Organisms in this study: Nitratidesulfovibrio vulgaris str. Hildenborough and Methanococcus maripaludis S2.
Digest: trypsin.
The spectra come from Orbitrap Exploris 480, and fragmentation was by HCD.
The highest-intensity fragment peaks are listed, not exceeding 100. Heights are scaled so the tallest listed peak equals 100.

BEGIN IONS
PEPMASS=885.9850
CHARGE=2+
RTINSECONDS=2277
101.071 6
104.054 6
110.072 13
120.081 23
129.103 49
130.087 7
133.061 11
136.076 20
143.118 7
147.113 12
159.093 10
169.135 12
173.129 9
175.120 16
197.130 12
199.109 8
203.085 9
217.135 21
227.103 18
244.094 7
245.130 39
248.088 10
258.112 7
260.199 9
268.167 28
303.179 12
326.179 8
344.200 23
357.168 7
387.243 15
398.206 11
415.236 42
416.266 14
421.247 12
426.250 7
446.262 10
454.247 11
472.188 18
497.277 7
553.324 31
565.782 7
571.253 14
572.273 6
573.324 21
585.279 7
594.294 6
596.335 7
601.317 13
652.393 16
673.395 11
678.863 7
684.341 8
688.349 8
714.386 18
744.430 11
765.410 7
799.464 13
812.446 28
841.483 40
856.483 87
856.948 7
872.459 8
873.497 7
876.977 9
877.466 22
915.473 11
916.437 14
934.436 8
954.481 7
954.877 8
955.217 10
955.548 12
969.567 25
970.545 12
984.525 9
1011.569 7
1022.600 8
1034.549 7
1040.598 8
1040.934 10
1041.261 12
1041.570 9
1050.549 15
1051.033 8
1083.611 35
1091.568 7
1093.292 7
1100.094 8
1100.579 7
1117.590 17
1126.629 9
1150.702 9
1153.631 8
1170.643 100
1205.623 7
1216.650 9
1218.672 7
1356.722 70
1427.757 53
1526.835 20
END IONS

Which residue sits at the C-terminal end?
Arginine, R.

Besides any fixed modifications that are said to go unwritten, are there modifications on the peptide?
Modifications to report: none.

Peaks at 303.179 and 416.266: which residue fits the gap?
A residue mass of 113.084, that of leucine or isoleucine (L/I), matches the observed gap of 113.087.

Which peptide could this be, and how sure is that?
* FPVAWSNIGFVHLQR, 0.99

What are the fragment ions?
y1 175.120; y2 303.179; y3 416.266; y4 553.324; y5 652.393; y6 799.464; y7 856.483; y8 969.567; y9 1083.611; y10 1170.643; y11 1356.722; y11^2 678.863; y12 1427.757; y12^2 714.386; y13 1526.835; y14^2 812.446; b2 245.130; b3 344.200; b4 415.236; b5 601.317; b6 688.349; b8 915.473; b9-18 954.481; a2 217.135; a4 387.243; a5 573.324; parent-18^2 876.977; parent-17^2 877.466; int PV-28 169.135; int PV 197.130; int PVA 268.167; int PVAW 454.247; imm. Q 101.071; imm. H 110.072; imm. F 120.081; imm. W 159.093

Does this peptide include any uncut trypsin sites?
No missed cleavages.

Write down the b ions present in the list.
b2, b3, b4, b5, b6 and b8.